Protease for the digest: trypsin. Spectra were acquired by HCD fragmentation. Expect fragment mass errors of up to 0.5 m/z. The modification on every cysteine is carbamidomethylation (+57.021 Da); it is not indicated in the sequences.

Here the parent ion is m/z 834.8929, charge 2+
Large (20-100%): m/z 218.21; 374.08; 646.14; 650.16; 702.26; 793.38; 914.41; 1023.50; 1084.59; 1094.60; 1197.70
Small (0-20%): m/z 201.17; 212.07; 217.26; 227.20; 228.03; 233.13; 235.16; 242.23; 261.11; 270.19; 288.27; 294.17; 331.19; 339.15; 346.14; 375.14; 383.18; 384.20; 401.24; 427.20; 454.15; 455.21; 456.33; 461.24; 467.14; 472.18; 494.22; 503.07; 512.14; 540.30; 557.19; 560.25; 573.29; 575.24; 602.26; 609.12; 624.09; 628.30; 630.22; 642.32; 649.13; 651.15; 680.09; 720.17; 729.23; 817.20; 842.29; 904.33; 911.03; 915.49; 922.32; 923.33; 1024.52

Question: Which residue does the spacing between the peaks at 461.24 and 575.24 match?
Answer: Observed 114.00, residue mass 114.04, matched to asparagine (N).

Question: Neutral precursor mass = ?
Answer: 1667.771 Da, calculated as (m/z − 1.00728) × 2.

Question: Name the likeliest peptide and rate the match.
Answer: [Gln->pyro-Glu]-QDFSNATELADYLAK, confident, 99%

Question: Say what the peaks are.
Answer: {"b(6)": 646.14, "b(3)": 374.08, "y(9)": 1023.50, "y(10)": 1094.60, "y(7)": 793.38, "y(2)": 218.21, "b(5)-H2O": 557.19, "y(4)": 494.22, "b(7)-H2O": 729.23, "y(5)": 609.12, "a(3)": 346.14, "y(8)": 922.32, "y(3)": 331.19, "b(4)": 461.24, "b(5)": 575.24, "b(2)": 227.20, "y(9) isotope": 1024.52, "b(6)-H2O": 628.30, "y(8) isotope": 923.33}